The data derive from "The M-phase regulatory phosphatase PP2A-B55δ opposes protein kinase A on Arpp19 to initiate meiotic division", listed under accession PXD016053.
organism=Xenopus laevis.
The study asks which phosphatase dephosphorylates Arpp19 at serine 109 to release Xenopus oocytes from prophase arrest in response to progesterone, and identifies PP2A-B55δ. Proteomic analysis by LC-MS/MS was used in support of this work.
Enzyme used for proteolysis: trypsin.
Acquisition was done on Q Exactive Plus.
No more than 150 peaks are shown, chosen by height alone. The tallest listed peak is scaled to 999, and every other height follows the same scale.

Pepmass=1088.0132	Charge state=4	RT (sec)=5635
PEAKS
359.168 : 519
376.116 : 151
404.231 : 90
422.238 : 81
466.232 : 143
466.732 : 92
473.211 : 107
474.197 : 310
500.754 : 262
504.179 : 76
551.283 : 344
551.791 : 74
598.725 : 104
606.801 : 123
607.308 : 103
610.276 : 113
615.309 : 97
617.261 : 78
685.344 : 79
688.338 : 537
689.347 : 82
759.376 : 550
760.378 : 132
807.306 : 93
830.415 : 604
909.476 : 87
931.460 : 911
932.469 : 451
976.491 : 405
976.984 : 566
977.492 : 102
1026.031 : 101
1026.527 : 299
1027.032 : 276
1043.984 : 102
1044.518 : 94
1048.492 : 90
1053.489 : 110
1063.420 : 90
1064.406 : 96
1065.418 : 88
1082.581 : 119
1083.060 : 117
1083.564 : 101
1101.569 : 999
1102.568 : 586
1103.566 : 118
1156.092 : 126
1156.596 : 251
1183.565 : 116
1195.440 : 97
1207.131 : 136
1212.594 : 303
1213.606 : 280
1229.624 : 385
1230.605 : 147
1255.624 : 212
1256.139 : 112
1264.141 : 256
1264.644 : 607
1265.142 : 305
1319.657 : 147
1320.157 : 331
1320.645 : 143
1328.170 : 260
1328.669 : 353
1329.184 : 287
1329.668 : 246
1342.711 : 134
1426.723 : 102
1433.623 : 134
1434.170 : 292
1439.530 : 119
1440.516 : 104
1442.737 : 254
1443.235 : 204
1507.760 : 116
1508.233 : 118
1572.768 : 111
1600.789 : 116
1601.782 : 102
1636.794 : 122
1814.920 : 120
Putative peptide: AAPFNNWM(+15.99)EGAMEDLQDTFIVHTIEEIQGLTAAHEQFK as its M+1 isotope, tentative or AAPFNN(+0.98)WM(+15.99)EGAMEDLQDTFIVHTIEEIQGLTAAHEQFK, doubtful or AAPFN(+0.98)NWM(+15.99)EGAMEDLQDTFIVHTIEEIQGLTAAHEQFK, doubtful
Matched peaks for the first candidate:
359.168,int(PFN)
376.116,int(MED)
404.231,y(3)-H2O+
422.238,y(3)+
466.232,y(8)++
466.732,y(8)++ iso1
473.211,int(PFNN)
551.283,y(4)+
606.801,y(11)-NH3++
615.309,y(11)++
688.338,y(5)+
689.347,y(5)+ iso1
759.376,y(6)+
760.378,y(6)+ iso1
830.415,y(7)+
931.460,y(8)+
932.469,y(8)+ iso1
976.491,y(17)++
976.984,y(17)++ iso1
977.492,y(17)++ iso2
1026.031,y(18)++
1026.527,y(9)-H2O+
1082.581,y(19)++
1101.569,y(10)+
1102.568,y(10)+ iso1
1103.566,y(10)+ iso2
1156.092,y(20)++
1156.596,y(20)++ iso1
1212.594,y(11)-NH3+
1213.606,y(11)-NH3+ iso1
1229.624,y(11)+
1255.624,y(22)-NH3++
1264.141,y(22)++
1264.644,y(22)++ iso1
1265.142,y(22)++ iso2
1319.657,y(23)-NH3++
1320.157,y(23)-NH3++ iso1
1328.170,y(23)++
1328.669,y(23)++ iso1
1342.711,y(12)+
1600.789,y(14)+
1601.782,y(14)+ iso1
1814.920,y(16)+